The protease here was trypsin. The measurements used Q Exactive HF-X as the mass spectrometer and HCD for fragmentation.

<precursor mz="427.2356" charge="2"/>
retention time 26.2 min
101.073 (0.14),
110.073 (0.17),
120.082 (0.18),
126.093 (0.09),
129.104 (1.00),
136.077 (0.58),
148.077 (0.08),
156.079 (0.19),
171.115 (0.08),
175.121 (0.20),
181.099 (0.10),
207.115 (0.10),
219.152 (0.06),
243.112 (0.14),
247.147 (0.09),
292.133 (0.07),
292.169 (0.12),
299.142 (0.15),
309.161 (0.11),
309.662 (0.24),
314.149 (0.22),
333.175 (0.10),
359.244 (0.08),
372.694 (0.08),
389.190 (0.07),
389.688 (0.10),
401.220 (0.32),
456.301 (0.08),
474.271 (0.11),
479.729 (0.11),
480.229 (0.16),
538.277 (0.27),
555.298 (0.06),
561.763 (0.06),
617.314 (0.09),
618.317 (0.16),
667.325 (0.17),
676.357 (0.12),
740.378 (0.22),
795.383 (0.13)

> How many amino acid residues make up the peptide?
The peptide has 8 residues.

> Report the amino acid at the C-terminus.
Residue: histidine (H).

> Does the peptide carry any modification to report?
Negative.

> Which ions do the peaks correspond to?
156.079 -> y1; 243.112 -> y2; 314.149 -> y3; 555.298 -> y5; 740.378 -> y7; 171.115 -> b2; 333.175 -> y6-H2O^2+; 101.073 -> imm. Q; 110.073 -> imm. H

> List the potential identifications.
IGQQIASH
Conf.: 99%
Next best: n/a

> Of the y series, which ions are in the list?
y1, y2, y3, y5 and y7.

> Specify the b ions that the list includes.
b2.

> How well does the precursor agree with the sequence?
Error +13.2 ppm vs. calculated m/z 427.2300.